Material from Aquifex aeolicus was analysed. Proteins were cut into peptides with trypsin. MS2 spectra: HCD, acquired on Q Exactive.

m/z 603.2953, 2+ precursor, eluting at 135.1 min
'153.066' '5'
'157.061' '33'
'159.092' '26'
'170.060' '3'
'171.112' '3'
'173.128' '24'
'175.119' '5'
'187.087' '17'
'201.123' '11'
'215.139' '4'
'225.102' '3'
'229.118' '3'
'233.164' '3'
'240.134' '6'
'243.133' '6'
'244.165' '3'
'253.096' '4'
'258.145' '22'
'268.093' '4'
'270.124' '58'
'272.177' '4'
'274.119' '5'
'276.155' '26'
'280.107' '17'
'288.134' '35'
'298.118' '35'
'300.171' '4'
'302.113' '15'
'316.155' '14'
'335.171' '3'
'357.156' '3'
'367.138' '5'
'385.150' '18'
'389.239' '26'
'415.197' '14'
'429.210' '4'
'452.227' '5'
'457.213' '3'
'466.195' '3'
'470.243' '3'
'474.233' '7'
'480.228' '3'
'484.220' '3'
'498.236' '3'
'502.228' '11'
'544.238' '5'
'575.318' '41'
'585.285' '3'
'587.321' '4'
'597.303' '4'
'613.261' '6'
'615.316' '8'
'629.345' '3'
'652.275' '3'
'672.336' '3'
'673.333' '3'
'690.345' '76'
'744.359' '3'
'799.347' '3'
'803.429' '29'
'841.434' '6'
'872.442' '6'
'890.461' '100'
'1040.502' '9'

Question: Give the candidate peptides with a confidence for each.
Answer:
  EWSLDWLEK (0.99)

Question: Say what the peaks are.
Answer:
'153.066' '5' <?>
'157.061' '33' <?>
'159.092' '26' <immonium W>
'170.060' '3' <?>
'171.112' '3' <?>
'173.128' '24' <internal SL-CO>
'175.119' '5' <?>
'187.087' '17' <?>
'201.123' '11' <internal SL>
'215.139' '4' <internal LE-CO>
'225.102' '3' <?>
'229.118' '3' <internal LD>
'233.164' '3' <?>
'240.134' '6' <?>
'243.133' '6' <internal LE>
'244.165' '3' <?>
'253.096' '4' <?>
'258.145' '22' <y2-H2O>
'268.093' '4' <?>
'270.124' '58' <?>
'272.177' '4' <internal WL-CO>
'274.119' '5' <internal WS>
'276.155' '26' <y2>
'280.107' '17' <?>
'288.134' '35' <a2>
'298.118' '35' <b2-H2O>
'300.171' '4' <internal WL>
'302.113' '15' <internal DW>
'316.155' '14' <?>
'335.171' '3' <?>
'357.156' '3' <?>
'367.138' '5' <?>
'385.150' '18' <b3-H2O>
'389.239' '26' <y3>
'415.197' '14' <internal LDW>
'429.210' '4' <internal WLE>
'452.227' '5' <?>
'457.213' '3' <?>
'466.195' '3' <?>
'470.243' '3' <?>
'474.233' '7' <?>
'480.228' '3' <?>
'484.220' '3' <?>
'498.236' '3' <b4-H2O>
'502.228' '11' <internal WSLD>
'544.238' '5' <internal DWLE>
'575.318' '41' <y4>
'585.285' '3' <?>
'587.321' '4' <?>
'597.303' '4' <?>
'613.261' '6' <b5-H2O>
'615.316' '8' <?>
'629.345' '3' <?>
'652.275' '3' <?>
'672.336' '3' <y5-H2O>
'673.333' '3' <?>
'690.345' '76' <y5>
'744.359' '3' <?>
'799.347' '3' <b6-H2O>
'803.429' '29' <y6>
'841.434' '6' <?>
'872.442' '6' <y7-H2O>
'890.461' '100' <y7>
'1040.502' '9' <?>

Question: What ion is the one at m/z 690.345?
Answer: What appears at m/z 690.345 is y5, namely the last 5 residues (DWLEK), charge 1+.